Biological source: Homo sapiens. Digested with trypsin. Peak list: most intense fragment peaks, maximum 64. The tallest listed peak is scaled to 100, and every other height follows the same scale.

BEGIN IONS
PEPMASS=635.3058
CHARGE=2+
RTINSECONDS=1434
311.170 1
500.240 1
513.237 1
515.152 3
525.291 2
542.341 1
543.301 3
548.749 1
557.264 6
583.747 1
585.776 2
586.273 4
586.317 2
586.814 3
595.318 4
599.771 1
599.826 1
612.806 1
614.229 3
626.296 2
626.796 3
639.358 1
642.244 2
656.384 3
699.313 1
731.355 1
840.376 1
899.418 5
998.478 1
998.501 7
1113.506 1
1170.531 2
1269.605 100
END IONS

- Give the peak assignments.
  515.152 internal-GDVY(+79.97) | 525.291 y4-H2O | 543.301 y4 | 548.749 y8-NH3(2+) | 557.264 y8(2+) | 585.776 y9(2+) | 586.317 p-H3PO4(2+) | 586.814 p-H3PO4(2+)+i | 614.229 b5 | 626.296 p-H2O(2+) | 626.796 p-NH3(2+) | 639.358 y5-NH3 | 656.384 y5 | 899.418 y6 | 998.478 y7 | 1113.506 y8 | 1170.531 y9 | 1269.605 p

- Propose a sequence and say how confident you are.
  VGDVY(+79.97)IPRDR
Assignment confidence: 99%

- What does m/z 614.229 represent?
  m/z 614.229 is labelled b5, which refers to the first 5 residues (VGDVY), charge 1+.

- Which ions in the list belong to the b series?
  b5.

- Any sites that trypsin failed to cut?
  Missed cleavage count: 1; located after R8.